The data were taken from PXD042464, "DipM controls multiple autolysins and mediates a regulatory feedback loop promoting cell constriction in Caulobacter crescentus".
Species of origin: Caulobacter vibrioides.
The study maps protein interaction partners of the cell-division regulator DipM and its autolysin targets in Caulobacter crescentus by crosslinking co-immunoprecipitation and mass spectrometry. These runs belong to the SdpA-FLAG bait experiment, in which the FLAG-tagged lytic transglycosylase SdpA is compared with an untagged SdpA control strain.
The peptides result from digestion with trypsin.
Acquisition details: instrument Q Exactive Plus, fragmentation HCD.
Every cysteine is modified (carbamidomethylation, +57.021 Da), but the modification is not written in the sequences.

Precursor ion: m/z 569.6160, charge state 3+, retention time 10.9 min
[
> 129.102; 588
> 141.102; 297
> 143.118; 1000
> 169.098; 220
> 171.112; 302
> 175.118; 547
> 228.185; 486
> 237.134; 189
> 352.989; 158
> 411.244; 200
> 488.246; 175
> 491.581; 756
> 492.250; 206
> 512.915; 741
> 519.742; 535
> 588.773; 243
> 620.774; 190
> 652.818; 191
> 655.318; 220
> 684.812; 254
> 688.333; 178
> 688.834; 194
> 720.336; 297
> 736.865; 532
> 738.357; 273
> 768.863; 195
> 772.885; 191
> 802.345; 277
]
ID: VAPAKSDVHM[Oxidation]EDVHR
Reliability: 0.99
Modified residues: oxidation on M10; Elemental formula: C71H115N23O24S; Calculated mass: 1705.8206 Da; Bond coverage: 9 of 14; Protein match: Dihydroxy-acid dehydratase (ilvD, B8H367)
What each peak is: 175.12 = y1 | 411.24 = y3 | 655.32 = y5 | 802.35 = y6 | 519.74 = y8 2+ | 620.77 = y10 2+ | 684.81 = y11 2+ | 720.34 = y12 2+ | 768.86 = y13 2+ | 171.11 = b2 | 588.77 = y10-CH4SO 2+ | 652.82 = y11-CH4SO 2+ | 688.33 = y12-CH4SO 2+ | 736.87 = y13-CH4SO 2+ | 143.12 = a2 | 141.10 = int(AP-CO) | 169.10 = int(AP) | 237.13 = int(VH) | 688.83 = y12-CH4SO 2+ isotope